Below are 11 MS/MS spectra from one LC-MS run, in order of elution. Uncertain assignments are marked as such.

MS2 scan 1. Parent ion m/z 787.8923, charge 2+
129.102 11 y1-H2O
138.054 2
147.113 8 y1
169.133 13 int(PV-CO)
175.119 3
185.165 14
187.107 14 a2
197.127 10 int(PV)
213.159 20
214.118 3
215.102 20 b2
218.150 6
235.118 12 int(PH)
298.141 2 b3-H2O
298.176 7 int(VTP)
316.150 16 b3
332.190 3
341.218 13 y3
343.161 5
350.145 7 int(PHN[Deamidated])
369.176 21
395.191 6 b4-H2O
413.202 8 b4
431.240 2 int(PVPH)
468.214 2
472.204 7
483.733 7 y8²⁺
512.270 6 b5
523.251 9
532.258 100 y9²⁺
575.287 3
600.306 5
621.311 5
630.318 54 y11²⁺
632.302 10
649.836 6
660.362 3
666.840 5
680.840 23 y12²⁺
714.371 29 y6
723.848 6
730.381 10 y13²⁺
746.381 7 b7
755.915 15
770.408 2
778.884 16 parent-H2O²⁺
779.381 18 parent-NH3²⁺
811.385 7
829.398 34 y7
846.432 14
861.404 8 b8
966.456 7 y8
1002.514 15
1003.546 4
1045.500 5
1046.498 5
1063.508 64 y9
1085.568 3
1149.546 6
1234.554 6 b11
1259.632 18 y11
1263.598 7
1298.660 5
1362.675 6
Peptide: DVTPVPHN[Deamidated]GC[Carbamidomethyl]RPPK, 99%
Calculated monoisotopic mass: 1573.7671 Da
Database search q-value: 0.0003

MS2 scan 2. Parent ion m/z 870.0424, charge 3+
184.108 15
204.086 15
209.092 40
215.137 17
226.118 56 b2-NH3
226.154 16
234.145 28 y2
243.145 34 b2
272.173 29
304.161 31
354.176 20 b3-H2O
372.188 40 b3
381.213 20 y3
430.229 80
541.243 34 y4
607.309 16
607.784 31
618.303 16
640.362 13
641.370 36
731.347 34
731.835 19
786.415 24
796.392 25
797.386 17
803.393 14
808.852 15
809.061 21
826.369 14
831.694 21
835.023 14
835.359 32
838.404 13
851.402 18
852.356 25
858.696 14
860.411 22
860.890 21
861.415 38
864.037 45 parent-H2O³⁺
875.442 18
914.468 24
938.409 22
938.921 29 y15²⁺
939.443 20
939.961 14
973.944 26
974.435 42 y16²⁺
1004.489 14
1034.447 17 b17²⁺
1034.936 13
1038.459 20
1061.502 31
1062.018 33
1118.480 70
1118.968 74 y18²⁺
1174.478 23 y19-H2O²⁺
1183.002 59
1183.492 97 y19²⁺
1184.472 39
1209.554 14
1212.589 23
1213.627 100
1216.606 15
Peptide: NKEC[Carbamidomethyl]EAFIC[Carbamidomethyl]NC[Carbamidomethyl]DRN[Deamidated]AAIC[Carbamidomethyl]FSK, 55% / NKEC[Carbamidomethyl]EAFIC[Carbamidomethyl]NC[Carbamidomethyl]DRNAAIC[Carbamidomethyl]FSK picked at isotope +1, 20% / NKEC[Carbamidomethyl]EAFIC[Carbamidomethyl]N[Deamidated]C[Carbamidomethyl]DRNAAIC[Carbamidomethyl]FSK, 10% / another sequence or form, 15%

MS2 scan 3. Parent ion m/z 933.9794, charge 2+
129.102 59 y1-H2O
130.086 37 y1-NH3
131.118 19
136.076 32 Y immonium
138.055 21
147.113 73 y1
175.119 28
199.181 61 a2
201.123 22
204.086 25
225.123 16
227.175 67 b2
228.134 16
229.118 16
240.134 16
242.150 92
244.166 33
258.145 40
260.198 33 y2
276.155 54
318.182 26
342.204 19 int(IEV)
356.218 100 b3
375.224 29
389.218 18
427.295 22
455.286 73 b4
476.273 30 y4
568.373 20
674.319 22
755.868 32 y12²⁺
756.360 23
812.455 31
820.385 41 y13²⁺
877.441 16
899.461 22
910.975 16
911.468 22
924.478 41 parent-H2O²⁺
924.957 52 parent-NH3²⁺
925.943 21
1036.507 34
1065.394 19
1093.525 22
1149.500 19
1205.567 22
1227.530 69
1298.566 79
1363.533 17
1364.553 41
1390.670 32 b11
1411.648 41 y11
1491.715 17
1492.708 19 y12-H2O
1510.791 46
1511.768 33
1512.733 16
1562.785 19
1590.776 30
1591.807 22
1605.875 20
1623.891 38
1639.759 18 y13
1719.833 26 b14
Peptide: IIEVYDMPDWKESLK picked at isotope +1, 60% / another sequence or form, 40%

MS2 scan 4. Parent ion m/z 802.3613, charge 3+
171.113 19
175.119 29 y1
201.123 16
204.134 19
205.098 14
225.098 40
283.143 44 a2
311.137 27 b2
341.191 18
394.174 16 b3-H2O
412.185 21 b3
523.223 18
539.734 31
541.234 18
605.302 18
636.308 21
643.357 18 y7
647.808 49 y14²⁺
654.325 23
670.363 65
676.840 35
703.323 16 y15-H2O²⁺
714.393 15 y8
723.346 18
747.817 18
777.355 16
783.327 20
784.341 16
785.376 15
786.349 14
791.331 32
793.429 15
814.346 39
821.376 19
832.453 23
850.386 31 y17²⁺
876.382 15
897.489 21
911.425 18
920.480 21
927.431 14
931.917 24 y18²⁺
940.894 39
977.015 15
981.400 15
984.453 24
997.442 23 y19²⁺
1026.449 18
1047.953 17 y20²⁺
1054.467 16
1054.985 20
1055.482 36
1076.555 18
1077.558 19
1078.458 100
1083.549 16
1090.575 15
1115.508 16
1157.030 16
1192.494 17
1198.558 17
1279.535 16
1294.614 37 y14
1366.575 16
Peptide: FYTMYFEEPDSSGHAGGPVSAR, 90%
Calculated monoisotopic mass: 2404.0430 Da
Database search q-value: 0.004

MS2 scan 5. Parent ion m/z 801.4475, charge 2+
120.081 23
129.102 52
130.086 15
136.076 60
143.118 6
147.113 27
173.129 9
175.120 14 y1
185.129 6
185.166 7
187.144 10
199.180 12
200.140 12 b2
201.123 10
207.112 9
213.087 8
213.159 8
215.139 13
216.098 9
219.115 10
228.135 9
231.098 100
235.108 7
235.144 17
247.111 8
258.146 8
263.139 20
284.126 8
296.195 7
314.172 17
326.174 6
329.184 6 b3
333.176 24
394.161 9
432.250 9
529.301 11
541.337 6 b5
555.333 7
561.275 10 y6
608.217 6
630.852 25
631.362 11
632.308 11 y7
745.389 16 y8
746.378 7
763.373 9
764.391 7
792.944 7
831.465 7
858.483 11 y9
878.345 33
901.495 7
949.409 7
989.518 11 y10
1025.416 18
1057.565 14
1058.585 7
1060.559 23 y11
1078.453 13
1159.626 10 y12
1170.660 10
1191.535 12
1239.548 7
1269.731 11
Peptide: AKELVAMLLAGGQGSR picked at isotope +1, 90%
Calculated monoisotopic mass: 1599.8767 Da
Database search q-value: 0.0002

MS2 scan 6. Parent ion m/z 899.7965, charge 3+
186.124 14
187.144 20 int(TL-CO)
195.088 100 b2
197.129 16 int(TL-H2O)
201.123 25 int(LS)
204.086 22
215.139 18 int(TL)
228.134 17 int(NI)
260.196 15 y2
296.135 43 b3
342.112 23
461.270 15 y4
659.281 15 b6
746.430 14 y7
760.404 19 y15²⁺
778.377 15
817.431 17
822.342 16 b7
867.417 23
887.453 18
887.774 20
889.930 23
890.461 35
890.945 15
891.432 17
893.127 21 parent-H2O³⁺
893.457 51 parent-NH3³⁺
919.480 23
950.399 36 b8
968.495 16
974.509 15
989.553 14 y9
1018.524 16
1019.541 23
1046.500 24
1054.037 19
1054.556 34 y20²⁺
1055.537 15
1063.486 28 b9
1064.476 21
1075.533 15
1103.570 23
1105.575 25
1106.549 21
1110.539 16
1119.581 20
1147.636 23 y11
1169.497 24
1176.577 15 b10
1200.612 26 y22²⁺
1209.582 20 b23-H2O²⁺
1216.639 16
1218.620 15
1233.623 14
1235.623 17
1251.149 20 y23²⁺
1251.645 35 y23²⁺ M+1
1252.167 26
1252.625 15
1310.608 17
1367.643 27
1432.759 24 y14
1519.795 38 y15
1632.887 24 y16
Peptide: GHTYEAYQILSGDLSADKATLSNIK picked at isotope +2, 99%
Calculated monoisotopic mass: 2694.3501 Da
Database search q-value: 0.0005

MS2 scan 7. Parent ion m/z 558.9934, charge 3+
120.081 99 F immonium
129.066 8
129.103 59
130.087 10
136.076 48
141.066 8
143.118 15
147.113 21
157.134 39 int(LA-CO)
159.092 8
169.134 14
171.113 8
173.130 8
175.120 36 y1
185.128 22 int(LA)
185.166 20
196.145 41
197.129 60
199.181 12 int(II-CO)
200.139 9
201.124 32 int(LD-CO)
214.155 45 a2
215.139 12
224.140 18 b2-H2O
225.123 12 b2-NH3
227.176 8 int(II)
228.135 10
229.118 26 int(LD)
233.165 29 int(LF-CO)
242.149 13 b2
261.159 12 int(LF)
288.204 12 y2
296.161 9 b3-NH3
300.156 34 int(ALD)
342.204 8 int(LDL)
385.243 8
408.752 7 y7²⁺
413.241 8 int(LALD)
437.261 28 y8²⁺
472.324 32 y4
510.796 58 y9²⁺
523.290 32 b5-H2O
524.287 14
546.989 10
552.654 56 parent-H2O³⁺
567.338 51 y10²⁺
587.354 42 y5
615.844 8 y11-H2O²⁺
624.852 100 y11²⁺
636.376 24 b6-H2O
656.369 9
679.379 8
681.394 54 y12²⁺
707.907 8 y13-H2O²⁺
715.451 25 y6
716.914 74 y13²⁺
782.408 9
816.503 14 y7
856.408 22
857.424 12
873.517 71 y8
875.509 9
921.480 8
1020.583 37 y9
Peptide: QLALDLFGTKDAIIR picked at isotope +1, 99%
Calculated monoisotopic mass: 1672.9512 Da
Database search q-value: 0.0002

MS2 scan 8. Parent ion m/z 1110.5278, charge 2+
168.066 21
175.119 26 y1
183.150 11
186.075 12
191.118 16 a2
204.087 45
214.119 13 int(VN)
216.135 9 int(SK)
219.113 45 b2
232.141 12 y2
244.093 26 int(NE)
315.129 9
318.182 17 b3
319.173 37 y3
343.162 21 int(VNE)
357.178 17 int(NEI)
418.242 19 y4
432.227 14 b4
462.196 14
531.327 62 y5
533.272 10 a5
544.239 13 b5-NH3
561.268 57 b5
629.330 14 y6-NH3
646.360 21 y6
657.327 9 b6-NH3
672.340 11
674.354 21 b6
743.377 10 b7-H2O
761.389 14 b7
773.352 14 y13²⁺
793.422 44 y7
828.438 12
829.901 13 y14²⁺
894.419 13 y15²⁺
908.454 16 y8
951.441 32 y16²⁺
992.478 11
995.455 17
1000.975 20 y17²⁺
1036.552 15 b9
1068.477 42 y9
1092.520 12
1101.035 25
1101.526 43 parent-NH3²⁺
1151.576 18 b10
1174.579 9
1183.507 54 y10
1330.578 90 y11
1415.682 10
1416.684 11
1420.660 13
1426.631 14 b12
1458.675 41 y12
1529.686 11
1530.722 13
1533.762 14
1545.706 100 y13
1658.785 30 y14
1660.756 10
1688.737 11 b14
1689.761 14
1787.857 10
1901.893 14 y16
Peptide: AFVNEISKFDC[Carbamidomethyl]DFDLVSGR picked at isotope +1, 99%
Calculated monoisotopic mass: 2218.0365 Da
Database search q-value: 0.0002

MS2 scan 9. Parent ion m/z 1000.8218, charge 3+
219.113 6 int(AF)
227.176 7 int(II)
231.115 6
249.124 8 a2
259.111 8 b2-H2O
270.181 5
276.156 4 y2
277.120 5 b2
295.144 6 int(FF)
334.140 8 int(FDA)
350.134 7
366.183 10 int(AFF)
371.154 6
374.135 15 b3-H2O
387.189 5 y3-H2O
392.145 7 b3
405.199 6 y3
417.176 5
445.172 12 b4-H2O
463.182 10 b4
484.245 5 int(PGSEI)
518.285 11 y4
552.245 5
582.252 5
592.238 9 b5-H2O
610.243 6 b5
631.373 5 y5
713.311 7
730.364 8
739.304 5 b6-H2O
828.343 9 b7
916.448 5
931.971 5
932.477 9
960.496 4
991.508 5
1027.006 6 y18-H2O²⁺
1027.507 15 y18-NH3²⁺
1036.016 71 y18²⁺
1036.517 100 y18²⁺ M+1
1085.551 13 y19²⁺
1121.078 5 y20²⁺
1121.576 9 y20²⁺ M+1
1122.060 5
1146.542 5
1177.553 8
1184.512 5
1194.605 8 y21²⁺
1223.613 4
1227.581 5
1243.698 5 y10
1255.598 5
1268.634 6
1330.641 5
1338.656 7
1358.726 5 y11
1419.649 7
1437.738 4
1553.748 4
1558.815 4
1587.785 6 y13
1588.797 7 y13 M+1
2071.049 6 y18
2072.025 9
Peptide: EFDAFFAVPGSEINDDNEIQKIIEEK picked at isotope +3, 99%
Calculated monoisotopic mass: 2996.4291 Da
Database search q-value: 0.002

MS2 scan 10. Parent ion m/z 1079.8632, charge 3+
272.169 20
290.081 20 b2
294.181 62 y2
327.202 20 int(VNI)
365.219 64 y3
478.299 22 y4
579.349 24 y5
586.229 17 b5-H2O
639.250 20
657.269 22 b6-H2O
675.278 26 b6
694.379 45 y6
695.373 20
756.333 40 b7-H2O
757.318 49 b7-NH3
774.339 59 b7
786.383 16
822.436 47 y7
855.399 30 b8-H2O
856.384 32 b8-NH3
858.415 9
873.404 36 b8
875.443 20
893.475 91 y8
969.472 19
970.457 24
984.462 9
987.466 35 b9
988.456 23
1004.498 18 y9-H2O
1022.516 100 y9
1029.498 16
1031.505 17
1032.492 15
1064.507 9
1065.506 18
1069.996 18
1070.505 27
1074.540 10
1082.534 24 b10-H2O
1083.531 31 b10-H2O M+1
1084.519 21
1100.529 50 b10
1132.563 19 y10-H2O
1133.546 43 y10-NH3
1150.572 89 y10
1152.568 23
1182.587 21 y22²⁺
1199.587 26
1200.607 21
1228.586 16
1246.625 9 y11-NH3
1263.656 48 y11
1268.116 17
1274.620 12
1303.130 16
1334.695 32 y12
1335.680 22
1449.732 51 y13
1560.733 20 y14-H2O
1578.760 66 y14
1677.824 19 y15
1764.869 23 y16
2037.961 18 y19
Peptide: EC[Carbamidomethyl]VNTAVVNIVN[Deamidated]GTSVEDALQEAQDTLAFK picked at isotope +1, 85% / another sequence or form, 15%
Calculated monoisotopic mass: 3235.5555 Da

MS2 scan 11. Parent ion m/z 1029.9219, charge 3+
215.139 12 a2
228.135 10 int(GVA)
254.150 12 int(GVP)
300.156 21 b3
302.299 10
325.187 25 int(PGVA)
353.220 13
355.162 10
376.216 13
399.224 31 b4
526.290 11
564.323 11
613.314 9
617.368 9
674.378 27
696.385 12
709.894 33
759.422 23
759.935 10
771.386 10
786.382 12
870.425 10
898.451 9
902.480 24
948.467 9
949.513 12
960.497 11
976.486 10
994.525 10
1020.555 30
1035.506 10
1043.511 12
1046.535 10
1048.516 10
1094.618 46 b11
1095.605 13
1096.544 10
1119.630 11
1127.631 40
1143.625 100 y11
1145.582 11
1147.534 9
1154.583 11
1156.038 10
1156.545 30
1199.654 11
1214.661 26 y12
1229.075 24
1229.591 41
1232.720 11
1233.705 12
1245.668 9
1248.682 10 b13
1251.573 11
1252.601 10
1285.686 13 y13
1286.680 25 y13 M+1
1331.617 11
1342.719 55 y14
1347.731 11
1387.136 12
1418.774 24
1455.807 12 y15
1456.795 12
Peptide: ELGVPLVTGDIPGVAVILGAAPTTEEGVALVK picked at isotope +2, 80% / ELGVPLVTGDIPGVAVILGSAPSVEEGVALVK picked at isotope +2, 10% / another sequence or form, 10%

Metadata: Protein digestion was performed with trypsin.